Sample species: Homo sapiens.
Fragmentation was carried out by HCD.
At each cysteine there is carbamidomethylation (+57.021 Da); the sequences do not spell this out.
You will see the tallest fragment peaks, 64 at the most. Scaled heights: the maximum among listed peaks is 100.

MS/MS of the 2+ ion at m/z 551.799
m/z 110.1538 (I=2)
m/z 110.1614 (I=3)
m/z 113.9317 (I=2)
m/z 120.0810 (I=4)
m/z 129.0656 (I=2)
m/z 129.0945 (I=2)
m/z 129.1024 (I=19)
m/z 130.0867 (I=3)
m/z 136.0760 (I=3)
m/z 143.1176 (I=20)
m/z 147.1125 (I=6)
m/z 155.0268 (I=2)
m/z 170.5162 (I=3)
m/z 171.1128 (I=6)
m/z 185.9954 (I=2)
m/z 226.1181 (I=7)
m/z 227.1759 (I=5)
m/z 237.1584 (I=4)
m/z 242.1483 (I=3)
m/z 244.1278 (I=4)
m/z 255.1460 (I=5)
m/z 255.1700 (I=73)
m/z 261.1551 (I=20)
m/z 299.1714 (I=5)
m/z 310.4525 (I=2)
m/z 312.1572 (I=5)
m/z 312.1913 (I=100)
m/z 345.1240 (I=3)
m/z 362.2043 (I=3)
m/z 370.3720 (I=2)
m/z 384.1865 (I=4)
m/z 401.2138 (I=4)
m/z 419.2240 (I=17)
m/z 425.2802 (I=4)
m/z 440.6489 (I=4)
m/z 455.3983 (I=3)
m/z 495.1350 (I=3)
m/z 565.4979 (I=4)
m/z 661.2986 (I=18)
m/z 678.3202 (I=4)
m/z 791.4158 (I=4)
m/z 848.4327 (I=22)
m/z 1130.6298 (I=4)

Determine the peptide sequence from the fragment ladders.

The precursor appears at m/z 551.799 with charge 2+; its neutral mass is 1101.583 Da.

We read the y series from the C-terminus, starting from water plus a proton (19.018):
y1 147.1125: +128.0947 = K
y2 261.1551: +114.0426 = N
y3 362.2043: +101.0492 = T
y4 419.2240: +57.0197 = G
y6 678.3202: +259.0962 = a gap consistent with C(+57.02) + V, or M + Q
y7 791.4158: +113.0956 = L/I
y8 848.4327: +57.0169 = G
Gap from the last y ion to MH+: 254.16 = unidentified residues

b ladder from the N-terminus, baseline proton = 1.007:
b ion 255.1700: +254.1627 = unidentified residues
b ion 312.1913: +57.0213 = G
b ion 425.2802: +113.0889 = L/I

Partial sequence: [254.1627 Da]GL[259.0962 Da]GTNK. Leu and Ile weigh the same, so both are written L.

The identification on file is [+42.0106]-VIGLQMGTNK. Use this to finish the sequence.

- [+42.0106]-VI: calculated 254.163, observed 254.1627
- QM: calculated 259.099, observed 259.0962
Whole peptide: calculated 1101.585 Da, measured 1101.583.

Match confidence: 0.99
Fragment annotation:
y1 147.11
y2 261.16
y3 362.20
y4 419.22
y6 678.32
y7 791.42
y8 848.43
b2 255.17
b3 312.19
b4 425.28
y1-H2O 129.10
y1-NH3 130.09
y2-NH3 244.13
y4-H2O 401.21
y6-NH3 661.30
b2-H2O 237.16
a2 227.18
internal IG-CO 143.12
internal IG 171.11
internal LQ 242.15
internal GLQ 299.17